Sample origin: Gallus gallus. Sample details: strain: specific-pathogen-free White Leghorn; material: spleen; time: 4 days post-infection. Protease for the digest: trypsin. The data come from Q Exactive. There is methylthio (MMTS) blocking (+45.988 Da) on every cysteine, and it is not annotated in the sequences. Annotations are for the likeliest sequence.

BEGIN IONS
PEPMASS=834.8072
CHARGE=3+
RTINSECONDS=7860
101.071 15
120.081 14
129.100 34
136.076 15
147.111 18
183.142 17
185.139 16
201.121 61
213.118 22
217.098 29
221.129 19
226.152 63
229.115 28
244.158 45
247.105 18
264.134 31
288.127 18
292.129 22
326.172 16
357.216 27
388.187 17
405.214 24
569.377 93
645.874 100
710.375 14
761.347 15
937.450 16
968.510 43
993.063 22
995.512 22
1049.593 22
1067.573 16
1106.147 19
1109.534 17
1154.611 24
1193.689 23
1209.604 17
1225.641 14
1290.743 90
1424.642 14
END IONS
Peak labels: [(101.071, "a1"), (136.076, "imm Y"), (264.134, "a2"), (292.129, "b2"), (388.187, "b3-17"), (405.214, "b3"), (569.377, "y5"), (645.874, "y12^2"), (993.063, "y18^2"), (1106.147, "y20^2"), (1193.689, "y11"), (1290.743, "y12")]
Shortlist:
  QYLLQLNNPKPPAVIEDPALLR [good]
Modifications: none
Chemical formula: C115H188N30O32
Theoretical neutral mass: 2501.4006 Da
Share of listed intensity explained: 41%
Protein: NADH dehydrogenase [ubiquinone] 1 beta subcomplex subunit 4 (NDUFB4, A0A8V1A181)
Residues: 53-74
Taxon: Gallus gallus
Measured neutral mass: 2501.400 Da
Stretches of unproven order: Q1-Y2, Q5-K10, P12-D17, P18-R22
Probable co-eluting peptide: DISEASVFDSYVLPK (2+), giving y8 968.510, y9 1067.573, y10 1154.611, y11 1225.641